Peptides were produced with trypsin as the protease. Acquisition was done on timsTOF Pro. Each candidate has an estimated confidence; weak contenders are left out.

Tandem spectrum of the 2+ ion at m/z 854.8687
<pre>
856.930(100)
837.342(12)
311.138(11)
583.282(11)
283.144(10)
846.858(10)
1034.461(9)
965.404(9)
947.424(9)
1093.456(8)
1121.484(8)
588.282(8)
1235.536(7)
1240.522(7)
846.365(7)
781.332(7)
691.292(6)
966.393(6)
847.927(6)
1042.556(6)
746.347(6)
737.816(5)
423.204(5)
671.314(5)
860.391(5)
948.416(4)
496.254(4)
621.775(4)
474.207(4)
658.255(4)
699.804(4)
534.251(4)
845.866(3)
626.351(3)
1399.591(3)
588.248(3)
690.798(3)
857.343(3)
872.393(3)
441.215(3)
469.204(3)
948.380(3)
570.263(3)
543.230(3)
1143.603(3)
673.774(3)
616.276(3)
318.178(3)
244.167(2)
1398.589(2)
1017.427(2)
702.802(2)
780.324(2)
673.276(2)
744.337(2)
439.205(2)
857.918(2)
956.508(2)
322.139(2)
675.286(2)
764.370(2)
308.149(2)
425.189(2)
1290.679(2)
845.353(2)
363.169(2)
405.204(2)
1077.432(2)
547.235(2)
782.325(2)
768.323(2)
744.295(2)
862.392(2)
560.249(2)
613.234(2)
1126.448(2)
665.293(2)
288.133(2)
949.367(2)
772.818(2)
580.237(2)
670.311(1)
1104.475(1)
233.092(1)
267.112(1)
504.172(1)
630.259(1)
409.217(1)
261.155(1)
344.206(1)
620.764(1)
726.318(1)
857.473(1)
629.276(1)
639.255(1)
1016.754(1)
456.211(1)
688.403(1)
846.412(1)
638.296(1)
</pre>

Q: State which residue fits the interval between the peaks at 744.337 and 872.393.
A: A gap of 128.056 fits glutamine (Q), residue mass 128.059.

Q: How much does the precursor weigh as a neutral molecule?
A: Neutral mass = 2 × (m/z − 1.00728) = 1707.723 Da.

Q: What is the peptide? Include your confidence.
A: FSAYFQQGDMESNGK (99%)

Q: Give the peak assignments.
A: y3+ 318.178, y4+ 405.204, y5+ 534.251, y6+ 665.293, y7+ 780.324, y8+ 837.342, y9+ 965.404, y10+ 1093.456, y10++ 547.235, y11+ 1240.522, y11++ 620.764, y13++ 737.816, y14++ 781.332, b4+ 469.204, b5+ 616.276, b6+ 744.337, b7+ 872.393, y9-NH3+ 948.380, y14-NH3++ 772.818, b3-H2O+ 288.133, b6-H2O+ 726.318, a4+ 441.215, a5+ 588.282, parent-H2O++ 845.866, parent-NH3++ 846.365, internal SAY 322.139

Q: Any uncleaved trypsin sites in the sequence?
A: None.

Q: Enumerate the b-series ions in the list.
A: b4, b5, b6 and b7.